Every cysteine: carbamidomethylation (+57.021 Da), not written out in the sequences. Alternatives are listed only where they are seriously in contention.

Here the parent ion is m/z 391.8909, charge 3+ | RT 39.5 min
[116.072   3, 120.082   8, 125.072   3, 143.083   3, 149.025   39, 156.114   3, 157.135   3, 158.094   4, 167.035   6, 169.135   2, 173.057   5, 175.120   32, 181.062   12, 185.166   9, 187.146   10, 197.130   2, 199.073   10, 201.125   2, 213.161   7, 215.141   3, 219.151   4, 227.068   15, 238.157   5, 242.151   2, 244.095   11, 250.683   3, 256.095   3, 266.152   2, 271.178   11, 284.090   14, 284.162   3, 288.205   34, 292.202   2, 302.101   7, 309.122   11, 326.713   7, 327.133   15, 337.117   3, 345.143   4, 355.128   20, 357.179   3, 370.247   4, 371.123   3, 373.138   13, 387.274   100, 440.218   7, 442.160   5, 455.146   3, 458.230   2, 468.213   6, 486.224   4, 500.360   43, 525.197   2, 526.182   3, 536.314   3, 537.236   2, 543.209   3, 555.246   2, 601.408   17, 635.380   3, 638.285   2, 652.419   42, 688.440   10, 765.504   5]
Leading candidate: EDGAISTIVLR, probability 0.99
Molecular formula: C50H88N14O18 | Calculated mass: 1172.6401 Da | Mass error: +9.2 ppm | Explained intensity: 64% | Bonds covered: 8 of 10 | Precursor neutral mass: 1172.651 Da
Fragment assignments: y1-NH3 at 158.09, internal-DG at 173.06, y1 at 175.12, internal-IV-CO at 185.17, internal-TI-CO at 187.15, internal-TI-H2O at 197.13, internal-IS at 201.13, internal-IV at 213.16, internal-TI at 215.14, b2-H2O at 227.07, internal-GAI at 242.15, internal-DGA at 244.10, y4^2+ at 250.68, y2-NH3 at 271.18, b3-H2O at 284.09, y2 at 288.21, y5-H2O^2+ at 292.20, b3 at 302.10, a4 at 345.14, b4-H2O at 355.13, internal-DGAI at 357.18, y3-NH3 at 370.25, b4 at 373.14, y3 at 387.27, a5 at 458.23, b5-H2O at 468.21, b5 at 486.22, y4 at 500.36, b6-H2O at 555.25, y5 at 601.41, y6 at 688.44

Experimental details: Organism(s): Homo sapiens. Enzyme: trypsin. Spectra were acquired by HCD fragmentation.